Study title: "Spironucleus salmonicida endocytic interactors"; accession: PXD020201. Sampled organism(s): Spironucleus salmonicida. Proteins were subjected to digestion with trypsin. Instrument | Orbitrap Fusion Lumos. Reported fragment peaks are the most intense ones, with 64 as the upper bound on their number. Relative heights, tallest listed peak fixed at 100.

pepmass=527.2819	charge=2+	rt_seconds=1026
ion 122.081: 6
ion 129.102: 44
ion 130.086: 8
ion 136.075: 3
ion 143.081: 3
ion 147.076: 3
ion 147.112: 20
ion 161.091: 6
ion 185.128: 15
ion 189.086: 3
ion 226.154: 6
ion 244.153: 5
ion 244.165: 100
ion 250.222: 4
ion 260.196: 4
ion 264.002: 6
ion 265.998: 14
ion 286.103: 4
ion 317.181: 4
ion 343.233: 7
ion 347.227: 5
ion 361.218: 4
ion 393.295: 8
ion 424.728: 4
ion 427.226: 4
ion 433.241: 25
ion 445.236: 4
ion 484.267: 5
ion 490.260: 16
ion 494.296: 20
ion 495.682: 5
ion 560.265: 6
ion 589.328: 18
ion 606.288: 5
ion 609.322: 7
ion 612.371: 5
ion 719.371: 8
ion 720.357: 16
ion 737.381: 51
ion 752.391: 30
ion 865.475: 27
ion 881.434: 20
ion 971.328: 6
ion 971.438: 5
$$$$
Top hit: STKQDFSIK (prob. 99%)
Matched intensity: 47%; Bonds covered: 7 of 8; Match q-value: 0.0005; Organism: Spironucleus salmonicida; Residues whose order the peaks leave open: S1-T2
What each peak is:
y1-H2O 129.10
y1-NH3 130.09
y1 147.11
a2 161.09
b2 189.09
y2 260.20
b3 317.18
y3 347.23
y7-NH3²⁺ 424.73
b4-H2O 427.23
y7²⁺ 433.24
b4 445.24
y4 494.30
b5 560.27
y5 609.32
y6-H2O 719.37
y6-NH3 720.36
y6 737.38
y7 865.48